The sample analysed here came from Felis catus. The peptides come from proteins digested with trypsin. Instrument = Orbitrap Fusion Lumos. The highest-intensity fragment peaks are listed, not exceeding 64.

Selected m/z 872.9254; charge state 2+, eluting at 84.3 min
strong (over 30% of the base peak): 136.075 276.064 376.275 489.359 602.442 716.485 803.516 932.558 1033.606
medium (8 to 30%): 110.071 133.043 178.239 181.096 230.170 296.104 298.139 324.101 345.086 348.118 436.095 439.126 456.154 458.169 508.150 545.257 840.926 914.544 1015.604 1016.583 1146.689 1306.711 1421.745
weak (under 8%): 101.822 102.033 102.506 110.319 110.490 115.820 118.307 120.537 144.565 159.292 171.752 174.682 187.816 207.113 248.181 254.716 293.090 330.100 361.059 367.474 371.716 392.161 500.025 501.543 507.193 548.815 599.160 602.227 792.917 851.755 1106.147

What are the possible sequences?
YC[Carbamidomethyl]DC[Carbamidomethyl]LTESNLIK[TMT6plex]
ID confidence: firm

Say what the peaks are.
133.043 -> imm(C(cam)), 136.075 -> imm(Y), 230.170 -> cleaved tag, 276.064 -> internal C[Carbamidomethyl]D, 296.104 -> a2, 324.101 -> b2, 376.275 -> y1, 436.095 -> internal C[Carbamidomethyl]DC[Carbamidomethyl], 439.126 -> b3, 489.359 -> y2, 599.160 -> b4, 602.442 -> y3, 716.485 -> y4, 803.516 -> y5, 914.544 -> y6-H2O, 932.558 -> y6, 1015.604 -> y7-H2O, 1016.583 -> y7-NH3, 1033.606 -> y7, 1146.689 -> y8, 1306.711 -> y9, 1421.745 -> y10

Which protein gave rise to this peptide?
Protein-glutamine gamma-glutamyltransferase 2 (TGM2, A0ABI7XYT1), residues 640 to 651.

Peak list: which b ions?
b2, b3 and b4.

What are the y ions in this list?
y1, y2, y3, y4, y5, y6, y7, y8, y9 and y10.